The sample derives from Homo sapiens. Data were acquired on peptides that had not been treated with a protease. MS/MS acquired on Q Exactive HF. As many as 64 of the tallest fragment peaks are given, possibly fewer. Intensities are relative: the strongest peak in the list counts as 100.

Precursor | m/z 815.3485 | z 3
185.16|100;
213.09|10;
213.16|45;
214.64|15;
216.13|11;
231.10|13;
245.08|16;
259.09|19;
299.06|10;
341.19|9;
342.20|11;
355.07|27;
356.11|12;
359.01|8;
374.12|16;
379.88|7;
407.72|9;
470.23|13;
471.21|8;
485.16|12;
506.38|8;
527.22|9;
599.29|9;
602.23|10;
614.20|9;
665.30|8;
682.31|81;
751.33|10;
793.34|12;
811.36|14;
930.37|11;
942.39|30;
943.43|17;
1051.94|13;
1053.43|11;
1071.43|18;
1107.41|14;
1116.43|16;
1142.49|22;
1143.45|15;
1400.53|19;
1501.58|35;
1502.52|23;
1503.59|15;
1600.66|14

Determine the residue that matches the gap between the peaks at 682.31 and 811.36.
A gap of 129.05 fits glutamate (E), residue mass 129.04.

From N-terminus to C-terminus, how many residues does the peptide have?
The peptide is 21 residues long.

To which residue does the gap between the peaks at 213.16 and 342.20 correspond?
The peaks are 129.04 apart, matching glutamate (E) with residue mass 129.04.

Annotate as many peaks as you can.
341.19 -> y3 +KGH | 682.31 -> y6 +PED | 811.36 -> y7 +E | 942.39 -> y8 +M | 1071.43 -> y9 +E | 1142.49 -> y10 +A | 1600.66 -> y14 | 1051.94 -> y18(2+) | 1116.43 -> y19(2+) +E | 213.16 -> b2 +VL | 342.20 -> b3 +E | 943.43 -> b8 | 793.34 -> y7-18 | 1053.43 -> y9-18 | 527.22 -> y9-18(2+) | 185.16 -> a2 | 231.10 -> int TE | 245.08 -> int ED | 259.09 -> int EE | 356.11 -> int EED-18 | 374.12 -> int EED

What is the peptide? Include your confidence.
  VLEEDEEVTEEAEMEPEDKGH (confidence 99%)

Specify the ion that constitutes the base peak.
You are looking at a2 at m/z 185.16, which corresponds to the first 2 residues (VL), charge 1+, minus CO.